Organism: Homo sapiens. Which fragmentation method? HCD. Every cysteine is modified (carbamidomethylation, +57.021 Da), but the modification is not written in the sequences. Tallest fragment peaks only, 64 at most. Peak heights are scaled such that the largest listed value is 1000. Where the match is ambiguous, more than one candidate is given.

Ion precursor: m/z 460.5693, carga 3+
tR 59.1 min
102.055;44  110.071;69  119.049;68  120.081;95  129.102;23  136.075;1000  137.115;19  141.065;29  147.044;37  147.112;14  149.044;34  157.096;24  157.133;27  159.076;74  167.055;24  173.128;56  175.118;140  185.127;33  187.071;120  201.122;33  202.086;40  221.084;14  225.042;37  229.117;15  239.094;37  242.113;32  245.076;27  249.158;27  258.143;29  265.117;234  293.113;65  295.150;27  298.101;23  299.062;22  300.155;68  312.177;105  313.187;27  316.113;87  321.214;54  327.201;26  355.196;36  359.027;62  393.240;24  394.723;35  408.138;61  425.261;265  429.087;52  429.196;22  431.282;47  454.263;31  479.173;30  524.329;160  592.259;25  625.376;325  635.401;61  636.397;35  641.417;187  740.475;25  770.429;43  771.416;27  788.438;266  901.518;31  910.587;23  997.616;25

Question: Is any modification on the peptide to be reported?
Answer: Negative.

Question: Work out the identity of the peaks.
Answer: 136.075: imm. Y; 625.376: y5; 788.438: y6; 425.261: y3; 265.117: a2; 524.329: y4; 175.118: y1; 187.071: internal-DA; 312.177: y2; 316.113: internal-EDA; 159.076: internal-DA-28; 110.071: imm. H; 300.155: internal-DAL; 293.113: b2; 408.138: b3; 173.128: internal-TV-28; 102.055: imm. E; 770.429: y6-18; 394.723: y6^2; 201.122: internal-TV; 185.127: internal-AL; 901.518: y7; 479.173: b4; 295.150: y2-17; 771.416: y6-17; 245.076: internal-ED; 157.133: internal-AL-28; 592.259: b5; 298.101: internal-EDA-18; 429.196: internal-EDAL

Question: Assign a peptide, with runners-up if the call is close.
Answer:
1. YEDALYTVLHR: 99%

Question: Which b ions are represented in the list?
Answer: b2, b3, b4 and b5.

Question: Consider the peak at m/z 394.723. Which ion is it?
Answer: Peak m/z 394.723 -> y6^2: the last 6 residues (YTVLHR), charge 2+.